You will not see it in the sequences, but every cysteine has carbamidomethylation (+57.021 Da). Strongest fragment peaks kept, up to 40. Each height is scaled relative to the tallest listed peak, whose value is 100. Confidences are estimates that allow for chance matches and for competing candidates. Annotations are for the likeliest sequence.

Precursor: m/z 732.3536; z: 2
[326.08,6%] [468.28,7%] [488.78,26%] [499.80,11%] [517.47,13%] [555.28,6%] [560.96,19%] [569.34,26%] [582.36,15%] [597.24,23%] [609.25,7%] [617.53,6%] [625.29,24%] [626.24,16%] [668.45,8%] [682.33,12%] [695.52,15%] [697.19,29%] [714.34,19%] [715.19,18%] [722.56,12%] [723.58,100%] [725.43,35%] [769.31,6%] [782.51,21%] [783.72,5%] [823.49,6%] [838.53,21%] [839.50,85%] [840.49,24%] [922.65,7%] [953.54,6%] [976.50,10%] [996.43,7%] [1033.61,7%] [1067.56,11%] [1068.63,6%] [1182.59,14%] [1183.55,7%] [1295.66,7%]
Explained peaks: nothing assigned
Peptide: unknown
Observed mass: 1462.693 Da

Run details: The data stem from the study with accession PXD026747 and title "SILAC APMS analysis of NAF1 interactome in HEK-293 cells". The sample comes from Homo sapiens. Sample details: strain: Flp-In T-REx 293; material: cells; time: 3 h induction. Proteins were cut into peptides with trypsin. These spectra were measured on LTQ Orbitrap Elite. Expect fragment mass errors of up to 0.5 m/z.